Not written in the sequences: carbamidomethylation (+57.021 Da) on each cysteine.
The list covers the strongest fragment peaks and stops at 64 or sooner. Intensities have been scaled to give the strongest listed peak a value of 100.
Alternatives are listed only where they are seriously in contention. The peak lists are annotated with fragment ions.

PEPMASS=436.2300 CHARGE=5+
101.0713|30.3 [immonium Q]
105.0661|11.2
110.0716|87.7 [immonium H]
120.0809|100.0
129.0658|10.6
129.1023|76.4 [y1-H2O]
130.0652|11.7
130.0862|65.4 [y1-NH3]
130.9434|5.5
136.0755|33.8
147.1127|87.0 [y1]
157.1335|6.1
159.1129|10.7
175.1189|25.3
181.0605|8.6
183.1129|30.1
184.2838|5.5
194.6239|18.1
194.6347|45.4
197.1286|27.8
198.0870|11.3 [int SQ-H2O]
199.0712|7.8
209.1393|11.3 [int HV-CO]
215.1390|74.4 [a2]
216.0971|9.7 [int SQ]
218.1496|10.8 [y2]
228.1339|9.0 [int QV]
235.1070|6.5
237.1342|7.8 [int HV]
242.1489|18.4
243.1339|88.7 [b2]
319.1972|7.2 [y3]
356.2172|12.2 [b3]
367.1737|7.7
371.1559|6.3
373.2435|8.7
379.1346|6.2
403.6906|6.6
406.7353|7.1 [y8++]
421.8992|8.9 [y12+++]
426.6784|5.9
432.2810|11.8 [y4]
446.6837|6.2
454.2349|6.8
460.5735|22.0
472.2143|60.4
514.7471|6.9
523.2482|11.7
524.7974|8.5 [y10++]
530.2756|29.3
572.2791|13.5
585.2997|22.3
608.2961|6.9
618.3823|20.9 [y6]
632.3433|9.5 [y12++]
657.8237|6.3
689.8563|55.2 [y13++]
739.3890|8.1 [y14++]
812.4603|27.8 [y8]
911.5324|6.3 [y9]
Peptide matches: {"LEIQ[Deamidated]SQVDSQHVGHSVLTAK": 0.45, "LEIQSQ[Deamidated]VDSQHVGHSVLTAK": 0.40, "LEIQSQVDSQHVGHSVLTAK via the M+1 peak": 0.10}
Source protein: Apolipoprotein B-100 (APOB, P04114)
Protein positions: 2986-3005

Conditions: The specimen is from Homo sapiens. Recorded for this sample: extract: depleted plasma, basic reversed-phase peptide fraction; fraction: 7. The proteins were cleaved with trypsin. Precursors were fragmented using HCD.